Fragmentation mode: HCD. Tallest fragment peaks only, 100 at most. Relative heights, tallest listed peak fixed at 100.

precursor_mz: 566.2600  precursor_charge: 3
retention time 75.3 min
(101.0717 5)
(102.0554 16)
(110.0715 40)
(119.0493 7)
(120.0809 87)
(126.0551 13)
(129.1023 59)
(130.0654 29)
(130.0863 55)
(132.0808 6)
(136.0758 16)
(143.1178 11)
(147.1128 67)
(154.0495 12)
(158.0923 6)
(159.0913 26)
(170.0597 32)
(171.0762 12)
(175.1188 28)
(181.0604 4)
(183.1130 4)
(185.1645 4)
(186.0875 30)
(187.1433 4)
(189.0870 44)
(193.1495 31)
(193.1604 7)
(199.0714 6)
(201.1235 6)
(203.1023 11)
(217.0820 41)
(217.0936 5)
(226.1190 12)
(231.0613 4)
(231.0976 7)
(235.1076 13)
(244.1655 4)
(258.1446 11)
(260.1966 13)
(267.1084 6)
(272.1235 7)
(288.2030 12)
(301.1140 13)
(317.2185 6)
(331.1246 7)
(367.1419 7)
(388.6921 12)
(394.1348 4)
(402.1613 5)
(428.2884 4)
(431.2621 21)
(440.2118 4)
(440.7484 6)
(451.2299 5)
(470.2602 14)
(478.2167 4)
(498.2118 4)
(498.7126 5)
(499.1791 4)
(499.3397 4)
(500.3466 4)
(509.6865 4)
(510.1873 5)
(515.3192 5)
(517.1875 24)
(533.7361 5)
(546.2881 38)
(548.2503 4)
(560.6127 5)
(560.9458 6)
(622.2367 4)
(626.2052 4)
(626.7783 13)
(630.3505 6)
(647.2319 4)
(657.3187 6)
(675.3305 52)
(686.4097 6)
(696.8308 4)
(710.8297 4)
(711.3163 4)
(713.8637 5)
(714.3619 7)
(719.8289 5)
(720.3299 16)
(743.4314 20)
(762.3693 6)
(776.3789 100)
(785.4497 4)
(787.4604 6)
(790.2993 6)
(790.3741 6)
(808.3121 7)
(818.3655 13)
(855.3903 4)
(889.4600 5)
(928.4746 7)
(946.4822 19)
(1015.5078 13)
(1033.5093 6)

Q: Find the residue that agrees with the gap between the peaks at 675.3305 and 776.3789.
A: With a residue mass of 101.0477, threonine (T) matches the gap of 101.0484.

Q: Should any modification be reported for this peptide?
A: No modifications to list.

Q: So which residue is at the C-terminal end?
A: Lysine, i.e. K.

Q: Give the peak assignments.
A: y7 = 776.3789 | F immonium = 120.0809 | y1 = 147.1128 | y1-H2O = 129.1023 | y1-NH3 = 130.0863 | y6 = 675.3305 | a2 = 189.0870 | b2 = 217.0820 | y5 = 546.2881 | int NA = 186.0875 | b5 = 517.1875 | y4 = 431.2621 | y9 = 946.4822 | E immonium = 102.0554 | y2 = 260.1966 | y10-H2O = 1015.5078 | int NAD = 301.1140 | int FS = 235.1076 | y7^2+ = 388.6921 | int TE-CO = 203.1023 | int SGL = 258.1446 | b3 = 331.1246 | y9-H2O = 928.4746 | int TE = 231.0976 | b8 = 808.3121 | y3 = 317.2185 | y6-H2O = 657.3187 | b8-H2O = 790.2993 | b2-H2O = 199.0714 | y10 = 1033.5093 | int NA-CO = 158.0923 | y8 = 889.4600 | b4 = 402.1613 | b5-H2O = 499.1791 | b6-NH3 = 647.2319

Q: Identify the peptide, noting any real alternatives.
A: SENADFSGLTEDNGLK
Posterior probability: 99%

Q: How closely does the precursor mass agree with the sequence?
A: The theoretical m/z is 566.2602, which gives an error of -0.4 ppm.